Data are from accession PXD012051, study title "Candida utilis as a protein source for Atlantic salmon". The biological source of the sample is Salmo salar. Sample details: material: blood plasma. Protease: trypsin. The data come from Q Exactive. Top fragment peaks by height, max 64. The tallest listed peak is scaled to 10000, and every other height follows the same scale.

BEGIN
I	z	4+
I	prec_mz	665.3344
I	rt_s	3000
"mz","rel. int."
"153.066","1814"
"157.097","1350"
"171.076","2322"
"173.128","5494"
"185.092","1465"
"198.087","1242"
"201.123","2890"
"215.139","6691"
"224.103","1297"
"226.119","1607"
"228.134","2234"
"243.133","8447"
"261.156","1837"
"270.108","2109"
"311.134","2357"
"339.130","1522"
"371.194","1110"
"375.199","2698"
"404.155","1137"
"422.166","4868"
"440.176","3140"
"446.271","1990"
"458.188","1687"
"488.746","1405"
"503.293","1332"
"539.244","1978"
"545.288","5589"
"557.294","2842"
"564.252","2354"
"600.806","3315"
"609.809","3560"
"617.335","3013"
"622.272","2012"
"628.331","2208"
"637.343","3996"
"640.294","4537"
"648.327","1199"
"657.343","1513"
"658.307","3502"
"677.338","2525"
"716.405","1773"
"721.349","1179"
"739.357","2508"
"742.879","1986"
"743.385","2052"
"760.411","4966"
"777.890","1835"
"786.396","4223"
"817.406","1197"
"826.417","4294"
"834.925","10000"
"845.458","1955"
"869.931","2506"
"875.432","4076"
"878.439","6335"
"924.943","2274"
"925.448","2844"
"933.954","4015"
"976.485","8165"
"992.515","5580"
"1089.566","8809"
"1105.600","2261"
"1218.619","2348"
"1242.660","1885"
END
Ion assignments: 261.156: y2 +NK, 375.199: y3 +N, 503.293: y4 +K, 617.335: y5 +N, 716.405: y6 +V, 992.515: y8 +FE, 1105.600: y9 +L, 1242.660: y10 +H, 742.879: y13++ +GGQ, 786.396: y14++ +S, 834.925: y15++ +P, 878.439: y16++ +S, 777.890: y14-NH3++, 826.417: y15-NH3++, 869.931: y16-NH3++, 933.954: y17-NH3++, 270.108: b3-H2O, 458.188: b5-H2O, 658.307: b7-H2O, 564.252: int(PSGGQH), 743.385: y13++ iso1
Suggested sequence: EGTSTVTVQSPSGGQHLFEVNKNNK
Estimated confidence: confident, 99%
Modifications: none; Theoretical neutral mass: 2657.3045 Da; Error: +1.5 ppm; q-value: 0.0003; Residues the ladder does not order: E1-Q9, G13-Q15, F18-E19, N24-K25